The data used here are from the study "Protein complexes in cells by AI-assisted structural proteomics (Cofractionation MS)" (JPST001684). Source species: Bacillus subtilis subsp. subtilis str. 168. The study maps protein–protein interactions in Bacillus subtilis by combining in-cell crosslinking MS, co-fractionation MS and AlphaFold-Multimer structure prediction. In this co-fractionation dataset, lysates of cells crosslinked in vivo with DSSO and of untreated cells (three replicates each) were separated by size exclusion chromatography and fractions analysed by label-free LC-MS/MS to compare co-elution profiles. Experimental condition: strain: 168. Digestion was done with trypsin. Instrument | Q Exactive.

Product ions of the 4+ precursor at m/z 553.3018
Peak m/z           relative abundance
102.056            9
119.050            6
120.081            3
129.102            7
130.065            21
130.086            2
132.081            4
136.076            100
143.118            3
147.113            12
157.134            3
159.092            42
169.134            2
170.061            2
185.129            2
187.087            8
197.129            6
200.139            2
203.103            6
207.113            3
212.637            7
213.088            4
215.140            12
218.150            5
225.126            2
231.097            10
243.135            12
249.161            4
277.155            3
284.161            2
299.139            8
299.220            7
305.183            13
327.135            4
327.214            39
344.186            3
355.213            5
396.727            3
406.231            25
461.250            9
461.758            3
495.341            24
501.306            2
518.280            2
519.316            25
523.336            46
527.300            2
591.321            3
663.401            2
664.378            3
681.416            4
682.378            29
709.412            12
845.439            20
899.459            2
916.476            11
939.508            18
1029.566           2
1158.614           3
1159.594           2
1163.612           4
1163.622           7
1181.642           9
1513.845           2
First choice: RGIPVWTEIELAYYLTSAK (confidence 99%)
Molecular formula: C104H160N24O29 | Calculated mass: 2209.1783 Da | Precursor error: -0.1 ppm | Share of listed intensity explained: 88% | Bonds covered: 15 of 18 | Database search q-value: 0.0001 | Measured neutral mass: 2209.178 Da | Order not fixed by the main ion series: R1-I3, T7-E8
Peak labels:
* 102.056 = imm E
* 129.102 = y1-H2O
* 130.086 = y1-NH3
* 136.076 = imm Y
* 147.113 = y1
* 157.134 = internal-LA-CO
* 159.092 = imm W
* 169.134 = internal-PV-CO
* 185.129 = internal-LA
* 197.129 = internal-PV
* 200.139 = y2-H2O
* 203.103 = internal-TE-CO
* 212.637 = b4(2+)
* 213.088 = internal-TE-H2O
* 215.140 = internal-LT
* 218.150 = y2
* 225.126 = internal-EI-H2O
* 231.097 = internal-TE
* 243.135 = internal-EI
* 249.161 = internal-YL-CO
* 277.155 = internal-YL
* 299.139 = internal-YY-CO
* 299.220 = a3
* 305.183 = y3
* 327.135 = internal-YY
* 327.214 = b3
* 355.213 = b6(2+)
* 396.727 = b7-H2O(2+)
* 406.231 = y4
* 461.250 = b8-H2O(2+)
* 495.341 = a5
* 501.306 = y5-H2O
* 518.280 = b9-NH3(2+)
* 519.316 = y5
* 523.336 = b5
* 591.321 = b10(2+)
* 682.378 = y6
* 709.412 = b6
* 845.439 = y7
* 899.459 = y8-NH3
* 916.476 = y8
* 939.508 = b8
* 1029.566 = y9
* 1158.614 = y10
* 1163.622 = b10-H2O
* 1181.642 = b10